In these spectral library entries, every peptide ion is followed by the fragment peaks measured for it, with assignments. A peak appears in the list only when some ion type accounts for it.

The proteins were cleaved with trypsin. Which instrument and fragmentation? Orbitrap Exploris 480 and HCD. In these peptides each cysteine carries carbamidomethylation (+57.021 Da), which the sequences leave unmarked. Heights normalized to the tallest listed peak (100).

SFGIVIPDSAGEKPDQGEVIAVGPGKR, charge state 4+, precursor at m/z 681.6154
120.080 21 immonium F
143.117 23 int(GI-CO)
171.111 16 int(GI)
175.118 11 y1
185.091 4 int(PD-CO)
185.163 31 int(IV-CO)
207.111 100 a2
213.086 11 int(PD)
213.158 13 int(IV)
235.106 36 b2
257.657 3 y5++
270.179 42 int(GIV)
292.127 55 b3
300.117 5 int(PDS)
342.708 5 y7++
371.151 4 int(PDSA)
377.216 17 a4
383.264 3 int(GIVI)
387.200 3 b4-H2O
399.251 6 y8++
405.210 11 b4
457.285 10 y4
476.285 3 a5
486.268 4 b5-H2O
504.279 6 b5
514.306 30 y5
557.214 11 int(PDSAGE)
613.373 20 y6
684.410 32 y7
703.026 33 y21+++
711.885 6 y14++
740.718 7 y22+++
775.930 6 y15++
797.496 22 y8
868.964 7 y17++
896.564 8 y9
904.480 6 y18++
947.997 16 y19++
1005.509 12 y20++
1045.037 4 y21-H2O++
1054.040 77 y21++
1110.582 4 y22++
1210.682 6 y12
1422.761 22 y14
Confidence: 0.99

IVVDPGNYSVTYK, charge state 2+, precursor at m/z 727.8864
129.101 62 y1-H2O
130.085 9 y1-NH3
136.075 80 immonium Y
147.112 21 y1
169.096 10 int(SV-H2O)
173.127 8 int(VT-CO)
185.163 100 a2
187.106 10 int(SV)
201.122 12 int(VT)
213.158 79 b2
411.222 7 y3
514.752 27 y9++
597.326 11 y5
760.381 7 y6
931.441 14 y8
1028.496 75 y9
1143.518 19 y10
1242.585 19 y11
Confidence: 0.90

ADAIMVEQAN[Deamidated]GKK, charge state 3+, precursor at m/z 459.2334
129.102 100 y1-H2O
130.086 15 y1-NH3
147.112 34 y1
159.076 36 a2
187.071 54 b2
230.114 7 a3
258.109 30 b3
300.154 11 int(DAI)
315.165 12 y6-NH3++
332.229 21 y3
447.256 25 y4
518.292 20 y5
629.327 11 y6-NH3
646.349 10 y6
757.382 13 y7-H2O
775.393 31 y7
874.462 22 y8
1005.497 17 y9
Confidence: 0.98